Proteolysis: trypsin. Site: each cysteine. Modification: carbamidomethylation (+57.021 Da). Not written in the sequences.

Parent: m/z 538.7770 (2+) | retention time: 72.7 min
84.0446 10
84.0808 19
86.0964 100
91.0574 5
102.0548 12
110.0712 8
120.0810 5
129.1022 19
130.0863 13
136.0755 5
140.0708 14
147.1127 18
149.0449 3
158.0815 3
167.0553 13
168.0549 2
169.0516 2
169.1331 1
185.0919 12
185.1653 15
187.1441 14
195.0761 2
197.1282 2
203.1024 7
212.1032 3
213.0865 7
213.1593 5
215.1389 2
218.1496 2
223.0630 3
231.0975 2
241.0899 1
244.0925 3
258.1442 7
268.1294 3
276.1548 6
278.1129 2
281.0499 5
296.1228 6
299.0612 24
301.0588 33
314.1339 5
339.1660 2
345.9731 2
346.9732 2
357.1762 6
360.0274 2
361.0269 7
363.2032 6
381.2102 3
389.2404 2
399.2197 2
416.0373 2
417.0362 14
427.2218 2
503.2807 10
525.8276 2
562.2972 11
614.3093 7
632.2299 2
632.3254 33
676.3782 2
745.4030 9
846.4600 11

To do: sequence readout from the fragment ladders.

A precursor at m/z 538.7770 with charge 2+ means a neutral mass of 1075.539 Da.

In the y series, reading runs from the C-terminus and begins at water plus a proton (19.018):
y1 147.1127: +128.0949 = K
y2 276.1548: +129.0421 = E
y3 389.2404: +113.0856 = L/I
y4 503.2807: +114.0403 = N
y5 632.3254: +129.0447 = E
y6 745.4030: +113.0776 = L/I
y7 846.4600: +101.0570 = T
Last y -> MH+ (whole peptide): 230.09 = a gap that fits E + T (order open)

So far the sequence reads {230.09}TLENLEK, with masses in place of the unread parts. Mass does not tell L from I, so L stands for either.

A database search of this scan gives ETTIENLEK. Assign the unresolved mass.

230.09 = ET (calculated 230.090)
Total: 1075.540 Da calculated, 1075.539 Da from the precursor.

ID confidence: very strong, 99%
Fragment assignments:
84.0446,imm. E-H2O
84.0808,imm. K-NH3
86.0964,imm. L/I
102.0548,a1
129.1022,y1-H2O
130.0863,y1-NH3
147.1127,y1
187.1441,internal TI-CO
197.1282,internal TI-H2O
203.1024,a2
213.0865,b2-H2O
215.1389,internal TI
231.0975,b2
244.0925,internal EN
258.1442,y2-H2O
276.1548,y2
314.1339,b3-H2O
339.1660,internal IEN-H2O
357.1762,internal IEN
389.2404,y3
427.2218,b4-H2O
503.2807,y4
614.3093,y5-H2O
632.3254,y5
745.4030,y6
846.4600,y7